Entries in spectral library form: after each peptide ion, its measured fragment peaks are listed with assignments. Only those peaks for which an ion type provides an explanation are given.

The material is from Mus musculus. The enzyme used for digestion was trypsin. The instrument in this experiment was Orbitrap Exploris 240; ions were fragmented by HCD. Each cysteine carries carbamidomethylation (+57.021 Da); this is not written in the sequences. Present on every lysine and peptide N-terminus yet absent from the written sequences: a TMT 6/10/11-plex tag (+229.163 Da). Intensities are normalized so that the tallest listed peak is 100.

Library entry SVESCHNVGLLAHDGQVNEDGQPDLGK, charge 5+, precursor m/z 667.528
110.070 = 67 "immonium H"
173.053 = 6 "internal DG"
185.089 = 11 "internal PD-CO"
186.085 = 5 "internal GQ"
213.084 = 41 "internal PD"
230.166 = 25 "intact tag"
244.089 = 6 "internal NE"
301.110 = 5 "internal DGQ"
326.166 = 6 "internal PDL"
376.270 = 20 "y1"
379.728 = 27 "y5(2+)"
416.264 = 5 "b2"
433.290 = 100 "y2"
465.214 = 27 "b6(2+)"
522.234 = 73 "b7(2+)"
545.305 = 12 "b3"
546.372 = 65 "y3"
571.768 = 25 "b8(2+)"
583.615 = 14 "b14(3+)"
591.766 = 7 "b9-NH3(2+)"
600.278 = 28 "b9(2+)"
602.622 = 10 "b15(3+)"
632.336 = 13 "b4"
643.390 = 5 "y4-H2O"
645.306 = 27 "b16(3+)"
656.818 = 20 "b10(2+)"
661.397 = 46 "y4"
678.332 = 6 "b17(3+)"
713.360 = 13 "b11(2+)"
716.342 = 10 "b18(3+)"
748.875 = 14 "b12(2+)"
758.447 = 56 "y5"
764.368 = 10 "a5"
792.360 = 38 "b5"
874.919 = 7 "b14(2+)"
929.417 = 5 "b6"
958.948 = 4 "b16-NH3(2+)"
967.459 = 10 "b16(2+)"
1043.462 = 5 "b7"
ID confidence: 99%